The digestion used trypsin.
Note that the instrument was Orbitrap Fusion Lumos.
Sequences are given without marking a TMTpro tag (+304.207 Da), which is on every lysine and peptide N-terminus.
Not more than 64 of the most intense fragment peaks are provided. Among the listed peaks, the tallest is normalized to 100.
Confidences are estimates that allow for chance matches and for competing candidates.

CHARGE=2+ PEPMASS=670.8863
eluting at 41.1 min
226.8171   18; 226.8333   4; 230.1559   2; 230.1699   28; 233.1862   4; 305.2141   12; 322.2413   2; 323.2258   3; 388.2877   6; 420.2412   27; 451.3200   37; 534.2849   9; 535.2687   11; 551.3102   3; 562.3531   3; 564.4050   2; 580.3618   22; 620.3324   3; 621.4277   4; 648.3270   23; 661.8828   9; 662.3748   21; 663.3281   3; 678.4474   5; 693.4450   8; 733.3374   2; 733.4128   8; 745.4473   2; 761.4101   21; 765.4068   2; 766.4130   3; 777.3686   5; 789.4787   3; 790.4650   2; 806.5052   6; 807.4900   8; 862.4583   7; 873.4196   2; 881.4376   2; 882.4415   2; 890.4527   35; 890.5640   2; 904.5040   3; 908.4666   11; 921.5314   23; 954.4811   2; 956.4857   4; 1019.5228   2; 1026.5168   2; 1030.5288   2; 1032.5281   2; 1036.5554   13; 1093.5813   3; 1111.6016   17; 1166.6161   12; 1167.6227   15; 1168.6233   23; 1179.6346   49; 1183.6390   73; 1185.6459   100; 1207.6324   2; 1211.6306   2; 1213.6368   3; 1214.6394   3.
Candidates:
1. DDQGGLK, almost certain
PTMs: only the fixed ones
Calculated mass: 1339.7593 Da
Intensity explained: 29%
Bonds covered: 6 of 6
Neutral mass: 1339.758 Da
Cleavage: one end was not made by the enzyme
Peak identities:
y1 +K: 451.3200
y2 +L: 564.4050
y3 +G: 621.4277
y4 +G: 678.4474
y5 +Q: 806.5052
y6 +D: 921.5314
b1 +D: 420.2412
b2 +D: 535.2687
b3 +Q: 663.3281
b5 +GG: 777.3686
b6 +L: 890.4527
y5-NH3: 789.4787
y6-NH3: 904.5040
b6-NH3: 873.4196
a6: 862.4583
prec-H2O 2+: 661.8828
prec-NH3 2+: 662.3748
cleaved tag: 305.2141